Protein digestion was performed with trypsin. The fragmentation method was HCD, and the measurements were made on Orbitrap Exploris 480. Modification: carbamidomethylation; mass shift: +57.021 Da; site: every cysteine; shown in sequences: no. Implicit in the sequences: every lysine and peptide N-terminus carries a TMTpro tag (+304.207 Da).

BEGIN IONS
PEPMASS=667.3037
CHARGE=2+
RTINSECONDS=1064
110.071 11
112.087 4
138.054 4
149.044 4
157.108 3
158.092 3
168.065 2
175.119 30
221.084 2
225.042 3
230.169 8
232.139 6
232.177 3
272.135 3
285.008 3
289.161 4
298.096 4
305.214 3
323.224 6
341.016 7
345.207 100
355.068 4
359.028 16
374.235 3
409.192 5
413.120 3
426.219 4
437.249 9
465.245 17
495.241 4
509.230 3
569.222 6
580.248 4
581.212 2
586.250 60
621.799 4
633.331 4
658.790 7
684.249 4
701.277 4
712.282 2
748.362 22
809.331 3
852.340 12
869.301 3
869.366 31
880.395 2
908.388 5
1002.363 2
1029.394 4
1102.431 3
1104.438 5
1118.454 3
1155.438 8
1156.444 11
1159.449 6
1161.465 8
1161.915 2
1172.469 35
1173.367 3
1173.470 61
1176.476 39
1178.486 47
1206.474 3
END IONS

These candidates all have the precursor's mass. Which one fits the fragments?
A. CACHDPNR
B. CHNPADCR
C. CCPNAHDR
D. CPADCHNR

D. The b and y ions that match come to 5 for A, 4 for B, 4 for C and 11 for D.

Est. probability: 0.99
What each peak is: 110.07: imm. H; 112.09: imm. R-NH3; 157.11: y(1)-H2O; 158.09: y(1)-NH3; 175.12: y(1); 272.14: y(2)-NH3; 289.16: y(2); 305.21: intact tag; 409.19: y(3)-NH3; 413.12: internal-DCH; 426.22: y(3); 437.25: a(1); 465.25: b(1); 569.22: y(4)-NH3; 580.25: b(7)++; 581.21: internal-PADCH; 586.25: y(4); 633.33: b(3); 658.79: prec-NH3++; 684.25: y(5)-NH3; 701.28: y(5); 748.36: b(4); 852.34: y(7)-NH3; 869.37: y(7); 880.40: a(5); 908.39: b(5)